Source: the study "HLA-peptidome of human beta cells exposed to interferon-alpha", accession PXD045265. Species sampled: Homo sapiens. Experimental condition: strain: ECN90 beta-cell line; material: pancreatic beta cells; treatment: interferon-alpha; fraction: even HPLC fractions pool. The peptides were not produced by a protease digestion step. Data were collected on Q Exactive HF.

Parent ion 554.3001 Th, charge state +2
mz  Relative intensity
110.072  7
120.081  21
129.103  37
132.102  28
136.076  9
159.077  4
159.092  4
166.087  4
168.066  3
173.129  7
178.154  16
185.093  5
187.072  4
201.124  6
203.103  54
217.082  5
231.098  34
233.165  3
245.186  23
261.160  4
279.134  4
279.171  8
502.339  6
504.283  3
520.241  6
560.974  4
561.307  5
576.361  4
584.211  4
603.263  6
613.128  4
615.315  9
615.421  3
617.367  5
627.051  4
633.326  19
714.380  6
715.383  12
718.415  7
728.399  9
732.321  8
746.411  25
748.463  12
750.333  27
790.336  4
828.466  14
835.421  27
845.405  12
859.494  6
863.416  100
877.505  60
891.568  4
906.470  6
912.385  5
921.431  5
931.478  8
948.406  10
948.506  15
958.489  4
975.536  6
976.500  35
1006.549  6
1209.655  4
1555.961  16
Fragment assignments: {"b7": 863.42, "y7": 877.51, "a2": 203.10, "b8": 976.50, "b2": 231.10, "y1": 132.10, "a7": 835.42, "b6": 750.33, "y2": 245.19, "F immonium": 120.08, "a8": 948.51, "y6": 748.46, "b7-H2O": 845.41, "b6-H2O": 732.32, "y8": 1006.55, "y7-H2O": 859.49, "b5": 603.26, "internal EDKF": 520.24, "internal KFLL": 502.34, "b8-H2O": 958.49, "internal FL": 261.16, "internal FL-CO": 233.17, "internal DKFL": 504.28}
Peptide: TEEDKFLLL (99%)
Chemical formula: C51H82N10O17; Monoisotopic mass: 1106.5859 Da; Cleavages seen: 7 of 8; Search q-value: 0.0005; Protein: Probable ATP-dependent RNA helicase DDX56 (DDX56, Q9NY93); Residues: 240-248; Stretches of unproven order: D4-K5